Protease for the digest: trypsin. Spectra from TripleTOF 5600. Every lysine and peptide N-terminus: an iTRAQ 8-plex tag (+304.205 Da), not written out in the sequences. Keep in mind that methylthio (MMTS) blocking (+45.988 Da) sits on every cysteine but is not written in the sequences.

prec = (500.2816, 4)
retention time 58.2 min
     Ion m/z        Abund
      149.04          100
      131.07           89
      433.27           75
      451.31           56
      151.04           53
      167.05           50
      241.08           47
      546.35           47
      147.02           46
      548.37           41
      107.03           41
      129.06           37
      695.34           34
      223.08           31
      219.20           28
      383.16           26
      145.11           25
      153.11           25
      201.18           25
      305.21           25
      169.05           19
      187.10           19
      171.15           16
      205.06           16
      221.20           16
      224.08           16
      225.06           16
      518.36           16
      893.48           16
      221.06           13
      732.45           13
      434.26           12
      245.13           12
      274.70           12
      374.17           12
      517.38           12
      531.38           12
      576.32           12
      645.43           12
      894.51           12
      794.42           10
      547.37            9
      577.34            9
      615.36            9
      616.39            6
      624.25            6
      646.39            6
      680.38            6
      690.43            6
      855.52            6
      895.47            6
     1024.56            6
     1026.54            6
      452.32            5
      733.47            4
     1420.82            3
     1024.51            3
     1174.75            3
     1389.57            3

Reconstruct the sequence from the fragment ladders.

Taking the precursor at m/z 500.2816 with its charge of 4+, we get a neutral mass of 1997.097 Da.

y series read C-terminus first; origin at water plus a proton (19.018):
y1 451.31: +432.29 = K(+304.21)
y2 548.37: +97.06 = P
y3 645.43: +97.06 = P
y4 732.45: +87.02 = S
From the last y ion to the intact peptide (MH+): 1265.65 = a gap of unknown composition

Beginning at a proton (1.007), read the b ions from the N-terminus:
b1 433.27: +432.26 = Q with the terminal +304.21
b2 546.35: +113.08 = L/I
b3 695.34: +148.99 = C(+45.99)
b4 794.42: +99.08 = V
b5 893.48: +99.06 = V

The complement of y 732.45 lies 373.18 from b 893.48: a gap of unknown composition

Combined: QLCVV<gap 373.18>SPPK. These steps give only the mass of each gap. L is written for L/I.

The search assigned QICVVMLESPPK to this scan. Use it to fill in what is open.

373.18: MLE, 373.167 by calculation
Total: 1997.097 Da calculated, 1997.097 Da from the precursor.

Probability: 99%
Annotated peaks: 305.21 [tag ion] | 374.17 [int MLE] | 433.27 [b1] | 451.31 [y1] | 518.36 [a2] | 546.35 [b2] | 548.37 [y2] | 645.43 [y3] | 695.34 [b3] | 732.45 [y4] | 794.42 [b4] | 893.48 [b5]